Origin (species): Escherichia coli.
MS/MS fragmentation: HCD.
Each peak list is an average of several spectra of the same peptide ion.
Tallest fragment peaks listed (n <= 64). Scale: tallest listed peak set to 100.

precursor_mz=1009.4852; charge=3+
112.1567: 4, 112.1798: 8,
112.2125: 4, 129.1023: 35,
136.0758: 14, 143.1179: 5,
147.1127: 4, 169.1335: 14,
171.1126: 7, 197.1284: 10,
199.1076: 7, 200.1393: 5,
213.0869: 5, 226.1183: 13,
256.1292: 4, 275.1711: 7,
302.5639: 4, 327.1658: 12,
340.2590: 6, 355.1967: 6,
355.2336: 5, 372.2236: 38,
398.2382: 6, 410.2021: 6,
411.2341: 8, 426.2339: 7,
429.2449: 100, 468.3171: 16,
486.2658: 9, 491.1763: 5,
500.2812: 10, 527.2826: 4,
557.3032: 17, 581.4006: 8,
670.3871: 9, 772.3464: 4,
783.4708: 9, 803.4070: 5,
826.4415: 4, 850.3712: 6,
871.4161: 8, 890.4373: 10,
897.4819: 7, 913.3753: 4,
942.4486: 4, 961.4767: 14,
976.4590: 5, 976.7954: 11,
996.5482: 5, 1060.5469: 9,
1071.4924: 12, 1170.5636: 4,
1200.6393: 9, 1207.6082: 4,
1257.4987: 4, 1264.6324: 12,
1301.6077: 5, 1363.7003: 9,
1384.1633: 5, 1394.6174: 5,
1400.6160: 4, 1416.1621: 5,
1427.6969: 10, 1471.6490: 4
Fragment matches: 147.1127 y(1) +K | 275.1711 y(2) +Q | 372.2236 y(3) +P | 486.2658 y(4) +N | 803.4070 y(7) +GM[Oxidation]L | 890.4373 y(8) +S | 961.4767 y(9) +A | 1060.5469 y(10) +V | 1207.6082 y(11) +F | 1264.6324 y(12) +G | 1427.6969 y(13) +Y | 976.4590 y(28) 3+ | 197.1284 b(2) +VP | 355.1967 b(4) +TG | 426.2339 b(5) +A | 527.2826 b(6) +T | 871.4161 b(9) +TQD | 942.4486 b(10) +A | 1071.4924 b(11) +E | 1170.5636 b(12) +V | 1400.6160 b(14) +DD | 1471.6490 b(15) +A | 129.1023 y(1)-H2O | 826.4415 y(8)-CH4SO | 897.4819 y(9)-CH4SO | 996.5482 y(10)-CH4SO | 1200.6393 y(12)-CH4SO | 1363.7003 y(13)-CH4SO | 169.1335 a(2) | 398.2382 a(5) | 256.1292 int PTG | 327.1658 int PTGA | 136.0758 immonium Y | 976.7954 y(28) 3+ 13C
First choice: VPTGATTQDAEVDDAKYGFVASGM[Oxidation]LNPQK
How sure: very high, 99%
Molecular formula: C130H204N34O47S; Calculated mass: 3025.4339 Da; Explained intensity: 52%; Order not fixed by the main ion series: T3-G4, T7-D9, G23-L25